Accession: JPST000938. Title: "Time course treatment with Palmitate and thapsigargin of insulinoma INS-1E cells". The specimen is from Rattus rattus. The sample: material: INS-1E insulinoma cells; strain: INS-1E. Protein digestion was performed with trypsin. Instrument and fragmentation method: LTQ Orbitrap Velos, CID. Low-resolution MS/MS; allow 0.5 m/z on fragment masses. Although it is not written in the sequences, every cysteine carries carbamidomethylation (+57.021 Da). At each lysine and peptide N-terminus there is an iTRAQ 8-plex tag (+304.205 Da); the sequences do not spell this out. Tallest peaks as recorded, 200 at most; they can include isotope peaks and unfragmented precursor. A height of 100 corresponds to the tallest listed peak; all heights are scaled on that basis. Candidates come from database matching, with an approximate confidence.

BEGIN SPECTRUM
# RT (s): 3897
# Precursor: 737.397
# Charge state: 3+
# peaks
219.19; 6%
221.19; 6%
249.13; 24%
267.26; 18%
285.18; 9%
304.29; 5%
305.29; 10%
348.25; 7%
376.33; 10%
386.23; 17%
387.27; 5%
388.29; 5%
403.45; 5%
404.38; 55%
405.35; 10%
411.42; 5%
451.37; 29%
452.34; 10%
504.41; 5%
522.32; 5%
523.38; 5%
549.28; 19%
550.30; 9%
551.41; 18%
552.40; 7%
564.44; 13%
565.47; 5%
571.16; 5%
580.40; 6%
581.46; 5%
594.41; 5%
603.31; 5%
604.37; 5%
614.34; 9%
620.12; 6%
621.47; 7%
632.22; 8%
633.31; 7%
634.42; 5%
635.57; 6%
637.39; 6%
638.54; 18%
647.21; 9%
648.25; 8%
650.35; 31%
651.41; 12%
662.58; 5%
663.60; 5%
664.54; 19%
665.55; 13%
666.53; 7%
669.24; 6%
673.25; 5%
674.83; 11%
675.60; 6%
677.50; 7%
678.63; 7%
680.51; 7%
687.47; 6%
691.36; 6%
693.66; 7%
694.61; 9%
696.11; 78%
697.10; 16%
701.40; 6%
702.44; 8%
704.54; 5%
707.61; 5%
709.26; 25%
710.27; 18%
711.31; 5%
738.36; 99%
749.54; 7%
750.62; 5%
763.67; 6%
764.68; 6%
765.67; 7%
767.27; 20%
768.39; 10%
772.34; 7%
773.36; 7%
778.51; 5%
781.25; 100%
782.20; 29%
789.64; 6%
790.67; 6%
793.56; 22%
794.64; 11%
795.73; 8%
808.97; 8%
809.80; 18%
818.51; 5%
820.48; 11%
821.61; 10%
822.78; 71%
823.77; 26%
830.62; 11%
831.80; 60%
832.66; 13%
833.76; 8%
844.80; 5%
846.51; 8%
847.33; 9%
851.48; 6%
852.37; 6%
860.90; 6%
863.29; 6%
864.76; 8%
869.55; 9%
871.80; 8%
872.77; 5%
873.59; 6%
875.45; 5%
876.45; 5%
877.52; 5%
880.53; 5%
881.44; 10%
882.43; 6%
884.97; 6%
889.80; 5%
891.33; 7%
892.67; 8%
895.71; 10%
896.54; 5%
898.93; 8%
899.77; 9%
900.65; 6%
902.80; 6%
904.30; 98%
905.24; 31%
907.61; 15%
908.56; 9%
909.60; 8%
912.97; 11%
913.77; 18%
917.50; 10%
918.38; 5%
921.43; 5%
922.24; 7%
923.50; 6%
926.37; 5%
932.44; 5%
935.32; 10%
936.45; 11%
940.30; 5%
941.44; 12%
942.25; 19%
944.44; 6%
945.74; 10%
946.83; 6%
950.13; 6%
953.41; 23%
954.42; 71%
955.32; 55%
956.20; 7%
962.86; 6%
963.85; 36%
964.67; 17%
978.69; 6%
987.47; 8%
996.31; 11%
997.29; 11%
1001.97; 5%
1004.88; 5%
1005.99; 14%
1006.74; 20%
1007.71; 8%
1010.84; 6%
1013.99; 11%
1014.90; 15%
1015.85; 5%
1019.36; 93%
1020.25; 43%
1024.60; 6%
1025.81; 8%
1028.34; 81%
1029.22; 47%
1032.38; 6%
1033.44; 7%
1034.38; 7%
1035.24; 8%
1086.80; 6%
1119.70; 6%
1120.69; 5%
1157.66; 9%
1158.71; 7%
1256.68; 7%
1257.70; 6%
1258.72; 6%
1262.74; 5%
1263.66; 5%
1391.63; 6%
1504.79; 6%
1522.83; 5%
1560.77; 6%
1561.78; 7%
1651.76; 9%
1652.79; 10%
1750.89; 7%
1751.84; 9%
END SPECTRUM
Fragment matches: 285.18 -> y2; 376.33 -> a1; 386.23 -> y3; 387.27 -> y3 13C; 404.38 -> b1; 405.35 -> b1 13C; 523.38 -> a2; 549.28 -> y4; 550.30 -> y4 13C; 551.41 -> b2; 552.40 -> b2 13C; 638.54 -> b8++; 650.35 -> y5; 651.41 -> y5 13C; 664.54 -> b3; 696.11 -> b9++; 749.54 -> y6; 781.25 -> b11++; 793.56 -> b4; 794.64 -> b4 13C; 820.48 -> y7; 822.78 -> b12-H2O++; 830.62 -> y14++; 831.80 -> b12++; 904.30 -> y15++; 907.61 -> b5; 908.56 -> b5 13C; 912.97 -> b13++; 935.32 -> y8; 963.85 -> b14++; 1006.74 -> b6; 1007.71 -> b6 13C; 1019.36 -> b15-H2O++; 1028.34 -> b15++; 1119.70 -> b7; 1120.69 -> b7 13C
Candidate peptides:
1) VFLENVIRDAVTYTEH (almost certain)
Monoisotopic mass: 2209.1686 Da
Explained intensity: 38%
Cleavages seen: 15 of 15
Specificity: one end was not made by the enzyme